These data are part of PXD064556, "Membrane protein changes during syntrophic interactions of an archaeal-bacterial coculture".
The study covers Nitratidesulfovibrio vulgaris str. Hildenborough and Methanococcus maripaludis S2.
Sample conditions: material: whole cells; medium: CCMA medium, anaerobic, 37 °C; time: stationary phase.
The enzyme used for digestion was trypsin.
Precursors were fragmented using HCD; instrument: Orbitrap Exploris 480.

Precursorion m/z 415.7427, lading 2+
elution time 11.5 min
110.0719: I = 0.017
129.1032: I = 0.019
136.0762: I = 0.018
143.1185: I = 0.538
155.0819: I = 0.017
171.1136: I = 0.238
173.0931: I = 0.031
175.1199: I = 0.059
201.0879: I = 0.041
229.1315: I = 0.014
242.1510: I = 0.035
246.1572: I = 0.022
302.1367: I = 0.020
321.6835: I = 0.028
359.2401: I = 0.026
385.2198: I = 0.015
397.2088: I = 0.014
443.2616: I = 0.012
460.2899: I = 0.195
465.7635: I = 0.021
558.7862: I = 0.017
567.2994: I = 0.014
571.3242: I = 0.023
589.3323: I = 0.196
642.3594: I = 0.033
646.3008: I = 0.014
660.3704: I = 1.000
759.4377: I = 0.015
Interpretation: AVAETLAR (99%)
Theoretical neutral mass: 829.4658 Da
Precursor error: +6.1 ppm
Observed mass: 829.471 Da
Marked peaks: {"175.1199": "y1", "246.1572": "y2", "359.2401": "y3", "460.2899": "y4", "589.3323": "y5", "660.3704": "y6", "759.4377": "y7", "171.1136": "b2", "242.1510": "b3", "229.1315": "y2-17", "443.2616": "y4-17", "571.3242": "y5-18", "642.3594": "y6-18", "321.6835": "y6-18^2", "143.1185": "a2", "173.0931": "AE-28 internal", "201.0879": "AE internal", "302.1367": "AET internal"}